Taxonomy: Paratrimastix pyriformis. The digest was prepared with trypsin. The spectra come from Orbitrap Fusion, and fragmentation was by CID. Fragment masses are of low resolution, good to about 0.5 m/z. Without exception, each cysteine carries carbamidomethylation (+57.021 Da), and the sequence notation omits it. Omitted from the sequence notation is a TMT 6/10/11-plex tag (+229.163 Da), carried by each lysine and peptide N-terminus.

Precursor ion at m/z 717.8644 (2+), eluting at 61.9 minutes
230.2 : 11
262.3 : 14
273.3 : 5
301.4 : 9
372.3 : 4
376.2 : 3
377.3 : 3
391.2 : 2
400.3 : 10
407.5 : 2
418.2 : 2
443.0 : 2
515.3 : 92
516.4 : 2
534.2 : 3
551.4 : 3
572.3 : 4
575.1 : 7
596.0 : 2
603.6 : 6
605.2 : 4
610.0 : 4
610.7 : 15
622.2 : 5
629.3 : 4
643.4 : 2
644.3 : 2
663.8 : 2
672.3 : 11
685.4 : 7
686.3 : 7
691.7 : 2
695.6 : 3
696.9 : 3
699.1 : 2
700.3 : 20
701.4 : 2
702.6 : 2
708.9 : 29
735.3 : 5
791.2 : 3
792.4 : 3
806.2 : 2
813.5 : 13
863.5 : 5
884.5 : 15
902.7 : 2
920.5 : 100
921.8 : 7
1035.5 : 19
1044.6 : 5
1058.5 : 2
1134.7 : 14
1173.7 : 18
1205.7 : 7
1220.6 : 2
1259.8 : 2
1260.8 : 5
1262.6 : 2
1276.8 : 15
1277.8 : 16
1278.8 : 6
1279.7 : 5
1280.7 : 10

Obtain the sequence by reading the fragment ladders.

Neutral mass 1433.714 Da (precursor m/z 717.8644, 2+).

From the C-terminus, the y series, with water plus one proton (19.018) as its origin:
y2 262.3: +243.3 = a gap consistent with D + Q, or E + N, or G + W, or R + S
y3 391.2: +128.9 = E
y4 551.4: +160.2 = C(+57.02)
y5 622.2: +70.8 = A
y6 735.3: +113.1 = L/I
y ion 863.5: +128.2 = a gap consistent with Q, or A + G
y ion 920.5: +57.0 = G
y ion 1035.5: +115.0 = D
y ion 1134.7: +99.2 = V
How far from the last y ion to MH+? 300.0 = A with the terminal +229.16

The b-ion series, read from the N-terminus, with a start of 1.007 (one proton):
b1 301.4: +300.4 = A with the terminal +229.16
b2 400.3: +98.9 = V
b3 515.3: +115.0 = D
b4 572.3: +57.0 = G
b5 629.3: +57.0 = G
b6 700.3: +71.0 = A
b7 813.5: +113.2 = L/I
b8 884.5: +71.0 = A
b9 1044.6: +160.1 = C(+57.02)
b10 1173.7: +129.1 = E
b11 1260.8: +87.1 = S
Step from the last b ion to MH+ less water: 155.9 = R

We match the spectrum to AVDGGALACESR, calculated mass 1433.714 Da. These steps cannot tell L from I.

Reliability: 99%
Peaks accounted for: y(2) = 262.3 | a(1) = 273.3 | b(1) = 301.4 | a(2) = 372.3 | y(3) = 391.2 | b(2) = 400.3 | b(3) = 515.3 | b(3) iso1 = 516.4 | y(4)-NH3 = 534.2 | y(4) = 551.4 | b(4) = 572.3 | y(5)-NH3 = 605.2 | y(5) = 622.2 | b(5) = 629.3 | b(6) = 700.3 | b(6) iso1 = 701.4 | prec-H2O++ = 708.9 | y(6) = 735.3 | b(7) = 813.5 | y(8) = 863.5 | b(8) = 884.5 | y(9) = 920.5 | y(10) = 1035.5 | b(9) = 1044.6 | y(11) = 1134.7 | b(10) = 1173.7 | b(11) = 1260.8